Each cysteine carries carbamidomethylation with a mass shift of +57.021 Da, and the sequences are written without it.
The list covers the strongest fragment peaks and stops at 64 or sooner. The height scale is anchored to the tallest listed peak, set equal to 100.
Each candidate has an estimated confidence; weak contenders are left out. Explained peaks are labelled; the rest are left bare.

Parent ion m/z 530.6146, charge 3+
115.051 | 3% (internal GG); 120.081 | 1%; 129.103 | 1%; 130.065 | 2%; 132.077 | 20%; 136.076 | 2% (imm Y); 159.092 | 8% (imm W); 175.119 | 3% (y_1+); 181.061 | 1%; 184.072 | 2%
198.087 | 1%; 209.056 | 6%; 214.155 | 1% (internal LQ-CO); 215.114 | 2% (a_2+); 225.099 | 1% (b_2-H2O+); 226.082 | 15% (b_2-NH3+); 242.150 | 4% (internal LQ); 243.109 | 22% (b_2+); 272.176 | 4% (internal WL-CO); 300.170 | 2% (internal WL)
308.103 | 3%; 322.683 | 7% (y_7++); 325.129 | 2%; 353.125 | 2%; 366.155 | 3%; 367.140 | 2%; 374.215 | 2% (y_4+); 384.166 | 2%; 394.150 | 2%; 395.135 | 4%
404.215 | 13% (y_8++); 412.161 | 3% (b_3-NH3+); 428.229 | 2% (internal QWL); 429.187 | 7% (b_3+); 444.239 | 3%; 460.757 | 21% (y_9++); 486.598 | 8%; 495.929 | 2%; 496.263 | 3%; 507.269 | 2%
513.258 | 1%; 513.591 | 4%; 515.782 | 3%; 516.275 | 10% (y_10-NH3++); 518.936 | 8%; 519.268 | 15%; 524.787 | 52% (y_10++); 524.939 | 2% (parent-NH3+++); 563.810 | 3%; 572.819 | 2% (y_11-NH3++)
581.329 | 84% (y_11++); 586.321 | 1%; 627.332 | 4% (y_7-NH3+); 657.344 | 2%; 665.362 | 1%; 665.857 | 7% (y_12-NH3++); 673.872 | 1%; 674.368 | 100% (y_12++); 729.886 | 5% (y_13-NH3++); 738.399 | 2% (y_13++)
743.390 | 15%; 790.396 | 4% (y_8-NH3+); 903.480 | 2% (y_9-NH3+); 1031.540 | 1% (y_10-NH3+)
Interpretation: NQWLQLYGGRAAGR
Confidence: 99%
Molecular formula: C70H108N24O19 | Calculated monoisotopic mass: 1588.8223 Da | Mass error: -0.2 ppm | Backbone bonds with an ion: 9 of 13 | Precursor neutral mass: 1588.822 Da | Residues the ladder does not order: G8-R10, A11-G13

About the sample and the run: Conditions of this sample: run type: standard. Fragmentation type: HCD. No biological sample was used; the peptides were synthesised.